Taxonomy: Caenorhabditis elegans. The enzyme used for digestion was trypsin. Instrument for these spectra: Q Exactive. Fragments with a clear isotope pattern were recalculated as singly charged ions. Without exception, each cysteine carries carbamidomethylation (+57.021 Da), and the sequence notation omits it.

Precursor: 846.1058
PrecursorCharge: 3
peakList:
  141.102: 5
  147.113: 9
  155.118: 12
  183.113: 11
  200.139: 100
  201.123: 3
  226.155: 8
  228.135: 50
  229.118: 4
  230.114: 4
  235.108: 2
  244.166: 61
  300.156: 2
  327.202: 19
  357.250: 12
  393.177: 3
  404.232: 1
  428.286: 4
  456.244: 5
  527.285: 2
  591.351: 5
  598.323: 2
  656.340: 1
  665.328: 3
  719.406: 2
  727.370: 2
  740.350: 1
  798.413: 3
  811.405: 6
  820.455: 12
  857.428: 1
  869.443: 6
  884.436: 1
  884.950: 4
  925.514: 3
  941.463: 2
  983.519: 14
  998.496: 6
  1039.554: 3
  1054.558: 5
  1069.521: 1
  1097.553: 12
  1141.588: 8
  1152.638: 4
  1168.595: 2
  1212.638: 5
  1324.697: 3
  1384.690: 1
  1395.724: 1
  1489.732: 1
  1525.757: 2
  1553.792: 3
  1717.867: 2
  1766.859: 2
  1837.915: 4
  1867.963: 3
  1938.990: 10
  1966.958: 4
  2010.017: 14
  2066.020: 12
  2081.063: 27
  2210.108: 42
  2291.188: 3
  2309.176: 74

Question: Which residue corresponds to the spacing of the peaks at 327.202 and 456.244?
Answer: They sit 129.042 apart, and that matches glutamate (E) (residue mass 129.043).

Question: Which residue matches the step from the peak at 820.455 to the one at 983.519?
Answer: The peaks are 163.064 apart, matching tyrosine (Y) with residue mass 163.063.

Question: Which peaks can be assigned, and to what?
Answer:
- 200.14: a(2)
- 2309.18: y(22)
- 244.17: y(2)
- 228.14: b(2)
- 2210.11: y(21)
- 2081.06: y(20)
- 327.20: b(3)
- 983.52: y(8)
- 2010.02: y(19)
- 357.25: y(3)
- 820.46: y(7)
- 1938.99: y(18)
- 147.11: y(1)
- 226.16: y(2)-H2O
- 1141.59: y(10)
- 456.24: b(4)
- 591.35: y(5)
- 1054.56: y(9)
- 229.12: internal-VE
- 884.95: y(16)(2+)
- 230.11: internal-TQ
- 428.29: y(4)
- 1152.64: b(11)
- 1867.96: y(17)
- 1039.55: b(10)
- 393.18: internal-YTQ
- 1324.70: b(13)
- 2291.19: y(22)-H2O
- 201.12: internal-VE-CO
- 1553.79: b(16)
- 300.16: internal-VEA
- 527.29: b(5)
- 719.41: y(6)
- 598.32: b(6)
- 235.11: internal-AY
- 1395.72: b(14)

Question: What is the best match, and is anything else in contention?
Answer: NIVEAAAVRDIGDASAYTQYALPK, probability 0.99

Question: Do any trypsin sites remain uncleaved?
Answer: 1 (after R9).

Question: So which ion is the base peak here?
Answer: The m/z 200.139 peak is a(2), meaning the first 2 residues (NI), charge 1+, minus CO.

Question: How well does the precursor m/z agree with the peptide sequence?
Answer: theoretical_mz=846.1062; error=-0.5 ppm.

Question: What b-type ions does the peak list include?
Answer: b2, b3, b4, b5, b6, b10, b11, b13, b14 and b16.